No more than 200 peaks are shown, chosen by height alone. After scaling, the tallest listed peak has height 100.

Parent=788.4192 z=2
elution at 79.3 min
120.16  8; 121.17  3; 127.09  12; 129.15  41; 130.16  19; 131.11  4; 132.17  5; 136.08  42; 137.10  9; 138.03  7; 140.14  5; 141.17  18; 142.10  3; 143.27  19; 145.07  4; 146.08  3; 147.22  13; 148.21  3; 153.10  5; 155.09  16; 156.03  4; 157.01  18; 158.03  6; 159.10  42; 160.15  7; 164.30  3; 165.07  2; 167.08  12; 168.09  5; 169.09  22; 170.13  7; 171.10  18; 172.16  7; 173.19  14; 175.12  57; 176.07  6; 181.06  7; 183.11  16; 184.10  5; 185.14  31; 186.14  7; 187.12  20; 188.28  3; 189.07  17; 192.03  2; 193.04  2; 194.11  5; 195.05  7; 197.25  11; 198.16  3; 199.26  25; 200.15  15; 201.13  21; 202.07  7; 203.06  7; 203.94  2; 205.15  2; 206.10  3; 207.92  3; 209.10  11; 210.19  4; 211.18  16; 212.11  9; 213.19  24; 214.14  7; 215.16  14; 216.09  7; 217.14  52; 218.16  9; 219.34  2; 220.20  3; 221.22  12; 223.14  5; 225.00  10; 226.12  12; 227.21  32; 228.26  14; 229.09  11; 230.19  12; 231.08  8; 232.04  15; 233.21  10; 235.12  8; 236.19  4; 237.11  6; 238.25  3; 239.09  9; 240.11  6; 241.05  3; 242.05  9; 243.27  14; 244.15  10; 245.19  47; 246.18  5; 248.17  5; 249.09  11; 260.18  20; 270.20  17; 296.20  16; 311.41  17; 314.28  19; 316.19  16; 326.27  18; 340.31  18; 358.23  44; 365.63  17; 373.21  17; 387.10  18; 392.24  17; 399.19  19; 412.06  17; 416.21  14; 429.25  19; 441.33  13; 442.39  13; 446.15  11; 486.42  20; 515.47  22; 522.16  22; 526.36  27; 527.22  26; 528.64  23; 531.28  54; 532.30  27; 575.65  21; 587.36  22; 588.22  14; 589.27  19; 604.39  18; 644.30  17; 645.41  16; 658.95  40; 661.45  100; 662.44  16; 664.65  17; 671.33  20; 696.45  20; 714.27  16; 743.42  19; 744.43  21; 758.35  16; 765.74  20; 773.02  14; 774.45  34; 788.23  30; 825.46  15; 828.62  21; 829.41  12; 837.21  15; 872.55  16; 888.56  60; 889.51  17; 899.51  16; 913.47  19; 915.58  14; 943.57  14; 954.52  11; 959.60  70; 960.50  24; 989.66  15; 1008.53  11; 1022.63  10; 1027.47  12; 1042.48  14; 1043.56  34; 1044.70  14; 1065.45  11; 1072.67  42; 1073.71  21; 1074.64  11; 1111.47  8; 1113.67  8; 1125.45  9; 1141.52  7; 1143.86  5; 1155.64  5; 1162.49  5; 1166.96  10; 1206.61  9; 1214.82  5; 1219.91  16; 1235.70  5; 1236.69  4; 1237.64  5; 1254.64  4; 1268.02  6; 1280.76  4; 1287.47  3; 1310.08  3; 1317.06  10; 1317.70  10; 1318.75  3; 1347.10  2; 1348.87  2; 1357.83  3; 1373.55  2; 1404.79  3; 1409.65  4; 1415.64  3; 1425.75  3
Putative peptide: MGAPFLANIGTASAVR (99%)
Precursor error: -0.0 ppm; Intensity explained: 21%; Bond coverage: 9 of 15; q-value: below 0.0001; Residues the ladder does not order: M1-G2, P4-F5, T11-V15
Peak assignments: y1 = 175.12; y6 = 604.39; y7 = 661.45; y8 = 774.45; y9 = 888.56; y10 = 959.60; y11 = 1072.67; y13^2 = 658.95; b2 = 189.07; b3 = 260.18; b9 = 915.58; y6-NH3 = 587.36; b2-H2O = 171.10; b10-H2O = 954.52; F immonium = 120.16; y7+i = 662.44; y9+i = 889.51; y10+i = 960.50; y11+i = 1073.71

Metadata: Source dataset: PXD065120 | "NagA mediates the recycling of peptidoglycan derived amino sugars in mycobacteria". The sample under study is from Mycolicibacterium smegmatis. The protein sample was treated with trypsin for digestion. MS instrument: Orbitrap Fusion. Fragments were measured at unit resolution, so match them within 0.5 m/z.